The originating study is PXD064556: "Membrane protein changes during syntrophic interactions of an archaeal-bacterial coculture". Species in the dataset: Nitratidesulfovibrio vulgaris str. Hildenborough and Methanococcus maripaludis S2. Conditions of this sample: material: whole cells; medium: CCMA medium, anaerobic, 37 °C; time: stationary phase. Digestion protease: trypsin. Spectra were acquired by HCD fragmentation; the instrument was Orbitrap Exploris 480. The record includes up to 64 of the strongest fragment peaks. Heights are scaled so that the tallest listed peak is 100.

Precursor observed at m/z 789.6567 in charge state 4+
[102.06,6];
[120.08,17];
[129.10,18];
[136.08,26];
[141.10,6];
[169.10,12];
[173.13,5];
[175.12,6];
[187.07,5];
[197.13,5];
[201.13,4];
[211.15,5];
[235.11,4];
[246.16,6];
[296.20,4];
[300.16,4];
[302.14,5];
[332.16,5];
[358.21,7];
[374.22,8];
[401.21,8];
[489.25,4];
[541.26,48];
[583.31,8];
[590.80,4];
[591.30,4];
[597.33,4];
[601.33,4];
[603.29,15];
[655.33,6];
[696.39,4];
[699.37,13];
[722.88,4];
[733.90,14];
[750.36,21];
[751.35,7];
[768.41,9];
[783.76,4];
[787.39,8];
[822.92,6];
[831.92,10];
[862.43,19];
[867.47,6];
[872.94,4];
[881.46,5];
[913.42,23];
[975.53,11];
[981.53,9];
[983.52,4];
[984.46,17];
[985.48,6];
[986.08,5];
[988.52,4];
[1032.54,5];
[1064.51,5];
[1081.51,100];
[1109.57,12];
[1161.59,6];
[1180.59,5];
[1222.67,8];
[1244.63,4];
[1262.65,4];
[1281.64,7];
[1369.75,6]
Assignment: LKADAEAYLGETVTEAVITVPAYFNDAQR
Match confidence: very high
Modifications: none
Cleavages seen: 18 of 28
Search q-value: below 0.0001
Residues whose order the peaks leave open: L1-A7, V13-A16, A27-Q28
Interpreted peaks:
102.06: imm E
120.08: imm F
136.08: imm Y
141.10: internal PA-CO
169.10: internal PA
173.13: internal TV-CO
175.12: y1
187.07: internal AD
197.13: internal VP
201.13: internal TV
235.11: internal AY
296.20: b3-NH3
300.16: internal LGE
302.14: internal TEA
332.16: internal PAY
374.22: y3
401.21: internal LGET
489.25: y4
541.26: y9^2
590.80: y10^2
603.29: y5
699.37: b7
722.88: b14-H2O^2
750.36: y6
787.39: b15-H2O^2
822.92: b16-H2O^2
831.92: b16^2
862.43: b8
872.94: b17-NH3^2
881.46: b17^2
913.42: y7
975.53: b9
984.46: y8
988.52: b19^2
1032.54: b10
1064.51: y9-NH3
1081.51: y9
1161.59: b11
1180.59: y10
1244.63: b12-H2O
1262.65: b12
1281.64: y11
Probably mixed in: LPFIQNVIFFDAR (2+, m/z 790.45): b2 211.15, y2 246.16, b3 358.21, y6 768.41, y7 867.47, y8 981.53, y10 1222.67